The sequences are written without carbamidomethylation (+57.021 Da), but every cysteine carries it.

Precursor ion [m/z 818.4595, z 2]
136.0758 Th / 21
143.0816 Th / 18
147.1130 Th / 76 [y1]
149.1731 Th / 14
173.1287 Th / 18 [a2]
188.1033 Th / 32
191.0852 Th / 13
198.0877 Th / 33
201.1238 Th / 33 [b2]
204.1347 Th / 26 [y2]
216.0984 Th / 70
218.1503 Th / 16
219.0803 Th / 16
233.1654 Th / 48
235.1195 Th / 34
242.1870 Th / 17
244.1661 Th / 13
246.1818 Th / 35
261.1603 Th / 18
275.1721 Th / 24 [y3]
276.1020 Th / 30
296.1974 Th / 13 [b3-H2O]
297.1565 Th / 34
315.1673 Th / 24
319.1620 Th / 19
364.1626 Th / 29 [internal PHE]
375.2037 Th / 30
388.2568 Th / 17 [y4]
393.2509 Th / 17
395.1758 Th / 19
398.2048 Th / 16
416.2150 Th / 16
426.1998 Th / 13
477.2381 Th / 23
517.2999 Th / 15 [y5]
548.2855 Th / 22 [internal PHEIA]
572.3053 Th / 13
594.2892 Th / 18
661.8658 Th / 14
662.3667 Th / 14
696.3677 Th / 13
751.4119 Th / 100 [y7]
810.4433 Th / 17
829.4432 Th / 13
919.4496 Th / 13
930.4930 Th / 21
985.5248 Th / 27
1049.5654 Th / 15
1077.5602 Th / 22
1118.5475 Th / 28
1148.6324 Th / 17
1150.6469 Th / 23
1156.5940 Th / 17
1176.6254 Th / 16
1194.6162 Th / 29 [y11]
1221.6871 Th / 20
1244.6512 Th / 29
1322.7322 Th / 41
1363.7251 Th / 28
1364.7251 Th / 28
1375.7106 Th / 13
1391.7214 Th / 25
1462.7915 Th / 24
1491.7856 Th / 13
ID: ISLKN[+0.9840]NTIPHEIAGK
Match probability: 60%
Competing matches: ISLKNN[+0.9840]TIPHEIAGK (40%)
Too few site-determining ions to place the modification firmly.
Protein: Small ribosomal subunit protein uS5 (rpsE, Q8RIH3); Neutral mass: 1634.904 Da

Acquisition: Sample from Fusobacterium nucleatum subsp. nucleatum ATCC 23726. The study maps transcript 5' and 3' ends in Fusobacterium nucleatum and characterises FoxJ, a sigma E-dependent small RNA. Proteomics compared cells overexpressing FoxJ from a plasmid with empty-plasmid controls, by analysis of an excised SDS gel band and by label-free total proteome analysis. Recorded for this sample: strain: ATCC 23726; material: cells; genome: NZ_CP028109.1. Digestion enzyme: trypsin. Instrument: Orbitrap Fusion, HCD.